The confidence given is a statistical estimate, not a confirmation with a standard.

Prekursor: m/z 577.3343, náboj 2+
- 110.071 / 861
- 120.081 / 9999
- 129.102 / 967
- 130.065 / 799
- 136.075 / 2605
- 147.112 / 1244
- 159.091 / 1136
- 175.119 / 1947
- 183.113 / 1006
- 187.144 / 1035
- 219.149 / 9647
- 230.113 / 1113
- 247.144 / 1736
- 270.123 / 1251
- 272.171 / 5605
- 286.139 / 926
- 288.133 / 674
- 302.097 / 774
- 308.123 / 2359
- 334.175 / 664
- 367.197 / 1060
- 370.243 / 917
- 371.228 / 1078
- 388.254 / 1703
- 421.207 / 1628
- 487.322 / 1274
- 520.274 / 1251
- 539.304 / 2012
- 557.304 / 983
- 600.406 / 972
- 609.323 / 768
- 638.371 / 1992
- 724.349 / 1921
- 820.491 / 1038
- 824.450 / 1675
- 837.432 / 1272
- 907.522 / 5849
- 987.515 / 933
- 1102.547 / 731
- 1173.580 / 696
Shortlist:
1. FVSGYLVQLK, 99%
PTMs: none | Chemical formula: C56H88N12O14 | Calculated monoisotopic mass: 1152.6543 Da | Precursor error: -0.2 ppm | Matched intensity: 57% | Bonds covered: 6 of 9 | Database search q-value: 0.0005 | Order not shown by the fragments: F1-V2, G4-Y5, Q8-L9
Explained peaks: 120.081 -> imm(F), 219.149 -> a2, 907.522 -> y8, 136.075 -> imm(Y), 308.123 -> int SGY, 247.144 -> b2, 388.254 -> y3, 421.207 -> int SGYL, 487.322 -> y4, 147.112 -> y1, 371.228 -> y3-17, 820.491 -> y7, 600.406 -> y5, 129.102 -> y1-18, 370.243 -> y3-18, 334.175 -> b3

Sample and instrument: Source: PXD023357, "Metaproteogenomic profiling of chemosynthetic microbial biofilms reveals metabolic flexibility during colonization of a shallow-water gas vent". The digestion used trypsin.